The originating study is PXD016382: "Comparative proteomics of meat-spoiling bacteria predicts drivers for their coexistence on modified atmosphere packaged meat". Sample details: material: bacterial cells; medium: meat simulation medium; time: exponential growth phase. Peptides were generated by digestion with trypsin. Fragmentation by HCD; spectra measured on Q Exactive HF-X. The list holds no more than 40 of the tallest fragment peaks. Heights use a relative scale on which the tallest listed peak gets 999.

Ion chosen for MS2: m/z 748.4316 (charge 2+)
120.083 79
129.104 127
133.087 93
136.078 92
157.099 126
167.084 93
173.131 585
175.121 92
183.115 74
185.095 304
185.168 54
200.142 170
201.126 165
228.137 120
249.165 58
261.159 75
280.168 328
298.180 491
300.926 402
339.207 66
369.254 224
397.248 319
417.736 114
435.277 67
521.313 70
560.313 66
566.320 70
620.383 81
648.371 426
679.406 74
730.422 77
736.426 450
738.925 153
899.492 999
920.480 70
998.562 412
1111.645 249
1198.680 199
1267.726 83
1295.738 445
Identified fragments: 120.083: imm. F, 136.078: imm. Y, 157.099: internal-PS-CO, 167.084: internal-PS-H2O, 173.131: a2, 175.121: y1, 183.115: b2-H2O, 185.095: internal-PS, 201.126: b2, 280.168: b3-H2O, 298.180: b3, 397.248: internal-VPSL, 435.277: y3, 560.313: internal-PSLVY, 566.320: y4, 648.371: y11^2+, 679.406: y5, 736.426: y6, 899.492: y7, 998.562: y8, 1111.645: y9, 1198.680: y10, 1295.738: y11
Proposed peptide: TVPSLVYGLMFIR - very high, 99%
Mods: none
Elemental formula: C71H114N16O17S
Calculated mass: 1494.8269 Da
Mass error: +14.6 ppm
Bond coverage: 10 of 12
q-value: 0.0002